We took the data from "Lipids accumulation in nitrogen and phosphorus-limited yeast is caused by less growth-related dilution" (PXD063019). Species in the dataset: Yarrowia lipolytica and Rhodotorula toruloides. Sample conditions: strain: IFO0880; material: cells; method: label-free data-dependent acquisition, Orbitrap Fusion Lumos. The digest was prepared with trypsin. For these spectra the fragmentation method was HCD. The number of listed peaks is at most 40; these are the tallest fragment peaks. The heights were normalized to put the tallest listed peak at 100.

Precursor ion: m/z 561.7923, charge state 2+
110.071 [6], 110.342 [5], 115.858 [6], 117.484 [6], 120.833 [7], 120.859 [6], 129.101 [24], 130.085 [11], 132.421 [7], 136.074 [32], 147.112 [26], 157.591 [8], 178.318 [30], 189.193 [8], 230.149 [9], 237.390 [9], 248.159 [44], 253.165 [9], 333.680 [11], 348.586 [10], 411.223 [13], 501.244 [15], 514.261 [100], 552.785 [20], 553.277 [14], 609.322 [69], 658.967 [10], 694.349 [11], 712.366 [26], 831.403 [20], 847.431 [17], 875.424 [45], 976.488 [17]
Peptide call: IREDPTYTK
How sure: near certain
Modifications: none; Elemental formula: C49H79N13O17; Matched intensity: 72%; Bond coverage: 4 of 8; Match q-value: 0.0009; Observed mass: 1121.570 Da; Residues whose order the peaks leave open: I1-D4, P5-T6
Fragment annotation:
110.071 [6] = n/a, 110.342 [5] = n/a, 115.858 [6] = n/a, 117.484 [6] = n/a, 120.833 [7] = n/a, 120.859 [6] = n/a, 129.101 [24] = y1-H2O, 130.085 [11] = y1-NH3, 132.421 [7] = n/a, 136.074 [32] = immonium Y, 147.112 [26] = y1, 157.591 [8] = n/a, 178.318 [30] = n/a, 189.193 [8] = n/a, 230.149 [9] = y2-H2O, 237.390 [9] = n/a, 248.159 [44] = y2, 253.165 [9] = b2-NH3, 333.680 [11] = n/a, 348.586 [10] = n/a, 411.223 [13] = y3, 501.244 [15] = n/a, 514.261 [100] = b4, 552.785 [20] = prec-H2O^2, 553.277 [14] = prec-NH3^2, 609.322 [69] = y5, 658.967 [10] = n/a, 694.349 [11] = b6-H2O, 712.366 [26] = b6, 831.403 [20] = n/a, 847.431 [17] = a7, 875.424 [45] = b7, 976.488 [17] = n/a